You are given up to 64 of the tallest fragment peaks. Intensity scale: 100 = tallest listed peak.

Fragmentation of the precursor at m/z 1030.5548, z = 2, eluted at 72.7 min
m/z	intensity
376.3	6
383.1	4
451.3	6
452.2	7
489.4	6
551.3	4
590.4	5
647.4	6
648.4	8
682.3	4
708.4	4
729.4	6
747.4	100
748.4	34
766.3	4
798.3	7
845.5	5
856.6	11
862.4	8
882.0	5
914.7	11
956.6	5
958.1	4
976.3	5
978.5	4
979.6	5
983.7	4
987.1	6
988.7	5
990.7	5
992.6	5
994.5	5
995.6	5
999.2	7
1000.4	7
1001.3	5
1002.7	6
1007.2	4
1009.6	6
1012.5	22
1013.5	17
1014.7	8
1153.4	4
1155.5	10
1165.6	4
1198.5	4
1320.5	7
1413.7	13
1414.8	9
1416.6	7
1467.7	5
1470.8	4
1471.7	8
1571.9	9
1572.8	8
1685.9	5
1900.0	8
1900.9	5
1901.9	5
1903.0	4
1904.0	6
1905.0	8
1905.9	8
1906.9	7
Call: [TMTpro]-FQQAQEELAEMK[TMTpro] (60%)
Neutral mass: 2059.095 Da
What each peak is:
| m/z | ion |
|---|---|
| 451.3 | y1 |
| 452.2 | b1 |
| 708.4 | b3 |
| 1165.6 | b7 |

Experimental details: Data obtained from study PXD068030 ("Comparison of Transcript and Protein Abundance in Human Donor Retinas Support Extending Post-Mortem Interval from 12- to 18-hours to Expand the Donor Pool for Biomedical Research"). Organism of origin: Homo sapiens. Sample conditions: material: retina (macular punch inferior to fovea); mixed in multiplex: post-mortem interval 12 h and 18 h, 7 donors; fraction: high pH fraction 23% acetonitrile. The sample was digested using trypsin. The spectra come from Orbitrap Eclipse, and fragmentation was by CID. Fragment masses are of low resolution, good to about 0.5 m/z.